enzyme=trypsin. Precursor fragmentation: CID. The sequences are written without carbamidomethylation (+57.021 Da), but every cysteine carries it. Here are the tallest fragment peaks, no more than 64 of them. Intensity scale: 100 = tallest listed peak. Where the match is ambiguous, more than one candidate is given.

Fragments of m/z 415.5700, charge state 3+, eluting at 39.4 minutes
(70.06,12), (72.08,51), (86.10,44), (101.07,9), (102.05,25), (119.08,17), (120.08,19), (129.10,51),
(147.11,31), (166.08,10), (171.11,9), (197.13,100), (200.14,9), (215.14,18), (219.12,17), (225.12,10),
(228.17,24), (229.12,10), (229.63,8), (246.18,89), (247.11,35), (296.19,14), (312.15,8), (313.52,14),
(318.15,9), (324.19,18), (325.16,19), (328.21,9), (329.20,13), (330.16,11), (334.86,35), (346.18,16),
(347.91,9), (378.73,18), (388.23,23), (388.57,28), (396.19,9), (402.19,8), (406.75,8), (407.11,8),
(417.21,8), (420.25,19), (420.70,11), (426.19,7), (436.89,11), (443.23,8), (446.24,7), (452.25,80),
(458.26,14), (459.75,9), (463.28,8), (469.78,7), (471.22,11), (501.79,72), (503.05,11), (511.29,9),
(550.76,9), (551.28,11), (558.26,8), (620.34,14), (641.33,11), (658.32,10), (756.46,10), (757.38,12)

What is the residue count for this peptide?
Residue count: 11.

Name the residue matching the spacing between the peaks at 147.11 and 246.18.
With a residue mass of 99.07, valine (V) matches the gap of 99.07.

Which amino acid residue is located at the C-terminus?
Lysine, symbol K.

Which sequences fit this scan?
1) ELVM[+15.9949]VAKPDVK (confidence 99%)

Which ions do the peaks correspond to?
y1 (147.11); y2 (246.18); y4 (458.26); y4^2+ (229.63); y6^2+ (329.20); y7 (756.46); y7^2+ (378.73); y8^2+ (452.25); y9^2+ (501.79); y9^3+ (334.86); y1-18 (129.10); y2-18 (228.17); y9-64^2+ (469.78); b2-18 (225.12); b3-18 (324.19); b4-18 (471.22); b6-18 (641.33); a1 (102.05); a2 (215.14); VA internal (171.11); AK internal (200.14); VM[+15.9949]-28 internal (219.12); VM[+15.9949] internal (247.11); M[+15.9949]VA internal (318.15); VM[+15.9949]V internal (346.18); M[+15.9949]VAK internal (446.24); Imm-P (70.06); Imm-V (72.08); Imm-L/I (86.10)